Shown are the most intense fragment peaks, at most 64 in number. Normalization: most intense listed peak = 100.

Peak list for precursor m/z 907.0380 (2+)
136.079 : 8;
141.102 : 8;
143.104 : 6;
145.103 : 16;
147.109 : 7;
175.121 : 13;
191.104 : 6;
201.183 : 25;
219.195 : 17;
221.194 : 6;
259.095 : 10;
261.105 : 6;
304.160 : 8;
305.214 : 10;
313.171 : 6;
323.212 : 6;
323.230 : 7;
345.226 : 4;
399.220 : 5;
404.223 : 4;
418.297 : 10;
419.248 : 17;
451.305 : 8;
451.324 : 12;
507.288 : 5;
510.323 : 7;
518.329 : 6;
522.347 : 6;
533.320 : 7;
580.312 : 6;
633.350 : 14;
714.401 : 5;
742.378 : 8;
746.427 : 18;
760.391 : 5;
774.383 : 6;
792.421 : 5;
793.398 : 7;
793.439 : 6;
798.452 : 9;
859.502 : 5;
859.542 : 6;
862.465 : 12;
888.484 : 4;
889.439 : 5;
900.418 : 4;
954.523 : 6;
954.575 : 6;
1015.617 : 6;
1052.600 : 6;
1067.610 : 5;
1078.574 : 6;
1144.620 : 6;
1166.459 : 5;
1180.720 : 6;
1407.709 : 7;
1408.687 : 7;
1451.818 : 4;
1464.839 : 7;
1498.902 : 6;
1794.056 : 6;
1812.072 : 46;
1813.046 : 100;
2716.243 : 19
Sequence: [+304.2054]-NVDILGVEFAK[+304.2054] (low) or [+304.2054]-NVDIIGVEFAK[+304.2054] (low)
Measured neutral mass: 1812.061 Da
Ion assignments under the best match: 305.214 [whole tag] | 419.248 [b1] | 451.324 [y1] | 518.329 [b2] | 522.347 [y2] | 633.350 [b3] | 746.427 [b4] | 798.452 [y4] | 954.575 [y6] | 1015.617 [b7] | 1180.720 [y8]

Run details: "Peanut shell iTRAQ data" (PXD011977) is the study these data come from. The sample comes from Arachis hypogaea. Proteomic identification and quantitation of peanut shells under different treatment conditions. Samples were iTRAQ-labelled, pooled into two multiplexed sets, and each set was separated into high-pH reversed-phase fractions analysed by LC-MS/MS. Proteins were proteolysed with trypsin. Analysis was carried out on TripleTOF 5600.